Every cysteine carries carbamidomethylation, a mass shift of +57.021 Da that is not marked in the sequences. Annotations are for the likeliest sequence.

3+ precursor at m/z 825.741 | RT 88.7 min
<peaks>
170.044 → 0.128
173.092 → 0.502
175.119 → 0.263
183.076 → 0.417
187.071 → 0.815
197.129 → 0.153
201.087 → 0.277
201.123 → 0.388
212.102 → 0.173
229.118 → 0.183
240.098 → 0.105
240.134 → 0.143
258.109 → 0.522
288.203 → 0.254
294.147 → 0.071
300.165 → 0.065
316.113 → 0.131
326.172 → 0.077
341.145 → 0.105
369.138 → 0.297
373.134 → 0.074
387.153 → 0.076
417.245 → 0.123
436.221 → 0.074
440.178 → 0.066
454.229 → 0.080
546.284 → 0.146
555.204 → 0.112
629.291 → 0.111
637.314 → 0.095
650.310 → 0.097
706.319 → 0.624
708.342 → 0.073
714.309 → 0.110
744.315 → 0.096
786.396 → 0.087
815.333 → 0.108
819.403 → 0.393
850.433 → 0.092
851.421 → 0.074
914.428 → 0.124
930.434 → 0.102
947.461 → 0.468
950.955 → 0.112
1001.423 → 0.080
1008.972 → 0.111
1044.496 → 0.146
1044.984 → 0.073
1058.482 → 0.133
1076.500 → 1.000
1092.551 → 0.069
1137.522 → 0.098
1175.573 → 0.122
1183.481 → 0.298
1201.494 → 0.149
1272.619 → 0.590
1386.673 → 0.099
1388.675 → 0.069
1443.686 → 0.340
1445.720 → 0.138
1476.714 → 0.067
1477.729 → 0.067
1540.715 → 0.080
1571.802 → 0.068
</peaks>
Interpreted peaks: y2 294.147 | y4 436.221 | y6 714.309 | y8 914.428 | y14 1540.715 | b2 229.118 | y6-64 650.310 | y8-64 850.433 | y10-64 1092.551 | y14-64 1476.714 | y17-18(2+) 950.955 | a2 201.123 | y14-64 iso1 1477.729
Top hit: VEGGITLHQPTGEELSIYDAAM[Oxidation]K [very likely, 90%]
Mods: oxidation on M22 | Chemical formula: C107H171N27O38S | Share of listed intensity explained: 12% | From protein: Aconitate hydratase (acnA2, Q1LKF7) | Location: 742-764 | Precursor neutral mass: 2474.201 Da
Looks chimeric with: EAGEADAEEKGNPVEQICEELR (3+), giving y1 175.119 | b2 201.087 | b3 258.109 | y2 288.203 | b4 387.153 | y3 417.245 | y4 546.284 | y5 706.319 | y6 819.403 | y7 947.461 | y8 1076.500 | y9 1175.573 | b12 1201.494 | y10 1272.619 | y11 1386.673 | y12 1443.686

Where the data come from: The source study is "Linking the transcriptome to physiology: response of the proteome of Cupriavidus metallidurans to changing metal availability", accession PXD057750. Material from Cupriavidus metallidurans CH34 was analysed. Recorded for this sample: medium: Tris-buffered mineral salt medium with sodium gluconate. Digestion was done with trypsin. The spectra come from Orbitrap Exploris 480, and fragmentation was by HCD.